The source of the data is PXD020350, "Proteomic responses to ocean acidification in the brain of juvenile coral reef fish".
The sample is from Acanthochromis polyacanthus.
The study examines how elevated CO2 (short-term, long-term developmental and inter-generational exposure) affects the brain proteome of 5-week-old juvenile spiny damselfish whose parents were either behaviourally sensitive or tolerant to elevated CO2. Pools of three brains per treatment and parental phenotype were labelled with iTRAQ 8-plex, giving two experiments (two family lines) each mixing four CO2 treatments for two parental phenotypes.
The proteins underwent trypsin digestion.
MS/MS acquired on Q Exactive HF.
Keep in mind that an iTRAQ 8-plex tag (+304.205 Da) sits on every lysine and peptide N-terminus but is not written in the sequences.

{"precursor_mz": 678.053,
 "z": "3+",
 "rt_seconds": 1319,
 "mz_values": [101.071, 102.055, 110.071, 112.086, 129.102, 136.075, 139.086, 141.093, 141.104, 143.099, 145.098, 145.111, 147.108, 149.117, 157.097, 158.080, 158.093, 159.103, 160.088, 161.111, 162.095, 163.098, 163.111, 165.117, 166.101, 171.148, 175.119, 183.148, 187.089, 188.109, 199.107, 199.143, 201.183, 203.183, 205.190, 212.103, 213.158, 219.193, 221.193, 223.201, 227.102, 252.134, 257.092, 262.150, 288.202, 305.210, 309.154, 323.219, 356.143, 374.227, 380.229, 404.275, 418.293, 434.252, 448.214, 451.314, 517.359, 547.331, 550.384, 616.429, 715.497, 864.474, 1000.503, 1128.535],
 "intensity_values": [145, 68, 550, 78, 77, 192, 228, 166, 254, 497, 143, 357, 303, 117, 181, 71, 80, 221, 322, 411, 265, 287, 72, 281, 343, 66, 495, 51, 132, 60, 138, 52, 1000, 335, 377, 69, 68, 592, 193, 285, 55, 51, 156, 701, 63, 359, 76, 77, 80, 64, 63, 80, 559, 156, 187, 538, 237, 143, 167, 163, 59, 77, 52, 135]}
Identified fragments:
m/z 262.150: y(2)
m/z 418.293: b(1)
m/z 175.119: y(1)
m/z 305.210: whole tag
m/z 517.359: b(2)
m/z 448.214: y(4)
m/z 616.429: b(3)
m/z 101.071: Q immonium
m/z 1128.535: y(10)-NH3
m/z 158.093: y(1)-NH3
m/z 112.086: R-NH3 immonium
m/z 102.055: E immonium
m/z 715.497: b(4)
Top candidate: LVVVTAGVRQQEGESR, 60%; IVVVTAGVRQQEGESR, 25%
Mass alone cannot separate the I and L versions.